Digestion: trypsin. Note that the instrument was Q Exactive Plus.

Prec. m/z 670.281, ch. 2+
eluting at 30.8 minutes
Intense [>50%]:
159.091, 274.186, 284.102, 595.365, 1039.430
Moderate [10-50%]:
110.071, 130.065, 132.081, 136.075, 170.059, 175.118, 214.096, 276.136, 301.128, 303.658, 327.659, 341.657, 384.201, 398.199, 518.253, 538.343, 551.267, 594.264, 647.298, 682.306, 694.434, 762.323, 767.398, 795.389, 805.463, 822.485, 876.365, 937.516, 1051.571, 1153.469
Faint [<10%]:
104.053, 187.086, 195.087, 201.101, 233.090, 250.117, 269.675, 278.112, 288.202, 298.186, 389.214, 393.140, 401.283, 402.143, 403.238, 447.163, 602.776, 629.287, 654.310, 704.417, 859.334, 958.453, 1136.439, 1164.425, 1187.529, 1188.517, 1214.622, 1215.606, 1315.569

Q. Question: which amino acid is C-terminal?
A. R = arginine.

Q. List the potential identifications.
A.
* WNYNDEEDVR, 0.99

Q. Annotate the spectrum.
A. 136.08 [imm. Y], 159.09 [imm. W], 175.12 [y1], 250.12 [internal-NY-CO], 274.19 [y2], 278.11 [internal-NY], 284.10 [b2-NH3], 301.13 [b2], 389.21 [y3], 393.14 [internal-YND], 447.16 [b3-NH3], 518.25 [y4], 629.29 [y5-H2O], 647.30 [y5], 762.32 [y6], 859.33 [y7-NH3], 876.37 [y7], 1039.43 [y8], 1136.44 [y9-NH3], 1153.47 [y9]
Looks chimeric with: HREQMIYNDQVGHLLR/3 at m/z 670.34, with 288.20 [y2], 401.28 [y3], 538.34 [y4], 551.27 [b4], 595.37 [y5], 682.31 [b5], 694.43 [y6], 795.39 [b6], 822.49 [y7], 937.52 [y8], 958.45 [b7], 1187.53 [b9], 1214.62 [y10]